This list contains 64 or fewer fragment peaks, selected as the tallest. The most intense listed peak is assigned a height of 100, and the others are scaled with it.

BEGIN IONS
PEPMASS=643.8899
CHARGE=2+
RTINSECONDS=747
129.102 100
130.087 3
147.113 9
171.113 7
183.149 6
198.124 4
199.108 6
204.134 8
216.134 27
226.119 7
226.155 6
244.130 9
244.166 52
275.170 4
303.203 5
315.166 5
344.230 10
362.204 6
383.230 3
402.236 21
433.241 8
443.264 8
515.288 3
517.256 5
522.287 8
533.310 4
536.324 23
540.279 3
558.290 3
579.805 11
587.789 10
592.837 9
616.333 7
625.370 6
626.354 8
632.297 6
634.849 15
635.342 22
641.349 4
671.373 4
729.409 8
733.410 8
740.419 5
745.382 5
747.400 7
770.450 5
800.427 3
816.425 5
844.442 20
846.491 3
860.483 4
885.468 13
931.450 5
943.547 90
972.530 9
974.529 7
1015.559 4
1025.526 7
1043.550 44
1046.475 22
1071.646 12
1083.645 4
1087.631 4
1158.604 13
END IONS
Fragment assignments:
129.102 y1-H2O
130.087 y1-NH3
147.113 y1
198.124 b2-H2O
199.108 b2-NH3
204.134 y2
216.134 b2
303.203 y3
344.230 b3
515.288 y5-H2O
536.324 y10^2+
641.349 internal PISITE
733.410 y7
846.491 y8
943.547 y9
1071.646 y10
1083.645 b10
Plausible peptides:
1. SKKPISITEVGK, 99%
Modifications: none
Calculated mass: 1285.7606 Da
Precursor mass error: +3.6 ppm
Bond coverage: 7 of 11
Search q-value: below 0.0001
From protein: Transcriptional regulator, LysR family (Celly_2508, F0RI44)
Organism: Cellulophaga lytica
Order not fixed by the main ion series: S1-K2, S6-E9
Further peaks fit a co-eluting peptide: IKDDAIVENDR/2 at m/z 644.33, with y5 632.297, y6 745.382, y7 816.425, y8 931.450, y9 1046.475

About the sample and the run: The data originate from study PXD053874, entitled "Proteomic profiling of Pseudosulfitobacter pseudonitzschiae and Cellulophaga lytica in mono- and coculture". Species listed for the study: Cellulophaga lytica and Pseudosulfitobacter pseudonitzschiae. Recorded for this sample: material: cells from agar colonies; medium: RMAR agar (1.2% agar). The protease used was trypsin. Spectra from Orbitrap Exploris 480, fragmentation method HCD.